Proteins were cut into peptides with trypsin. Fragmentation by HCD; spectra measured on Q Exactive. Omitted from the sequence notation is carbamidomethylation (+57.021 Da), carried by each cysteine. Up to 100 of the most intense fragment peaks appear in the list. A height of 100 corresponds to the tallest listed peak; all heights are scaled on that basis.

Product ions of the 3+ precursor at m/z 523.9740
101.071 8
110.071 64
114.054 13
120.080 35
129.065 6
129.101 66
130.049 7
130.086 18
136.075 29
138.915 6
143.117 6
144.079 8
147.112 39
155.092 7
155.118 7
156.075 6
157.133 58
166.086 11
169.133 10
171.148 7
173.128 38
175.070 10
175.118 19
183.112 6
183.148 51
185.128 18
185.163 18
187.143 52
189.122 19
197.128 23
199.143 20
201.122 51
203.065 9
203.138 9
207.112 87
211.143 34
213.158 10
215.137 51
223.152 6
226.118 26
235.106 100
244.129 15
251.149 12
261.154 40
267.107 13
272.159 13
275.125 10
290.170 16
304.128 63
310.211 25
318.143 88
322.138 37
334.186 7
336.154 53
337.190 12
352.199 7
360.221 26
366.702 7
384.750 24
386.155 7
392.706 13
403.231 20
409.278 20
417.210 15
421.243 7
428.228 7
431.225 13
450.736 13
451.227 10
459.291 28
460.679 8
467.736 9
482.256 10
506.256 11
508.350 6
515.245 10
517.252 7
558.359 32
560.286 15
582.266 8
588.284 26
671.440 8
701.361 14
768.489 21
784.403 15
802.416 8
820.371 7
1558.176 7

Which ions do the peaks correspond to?
Imm-H 110.07, y1-H2O+ 129.10, y1-NH3+ 130.09, y1+ 147.11, a2+ 157.13, b2+ 185.13, b4++ 226.12, y2-NH3+ 244.13, y2+ 261.15, PIV internal 310.21, HLT-H2O internal 334.19, HLT internal 352.20, y3+ 360.22, y7++ 384.75, b7-H2O++ 392.71, PIVV internal 409.28, b4+ 451.23, y4+ 459.29, LEHH internal 517.25, y5+ 558.36, a5+ 560.29, b5+ 588.28, y6+ 671.44, b6+ 701.36, y7+ 768.49, b7-H2O+ 784.40, b7+ 802.42

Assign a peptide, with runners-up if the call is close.
ALEHHLTPIVVVNK
P(correct): 99%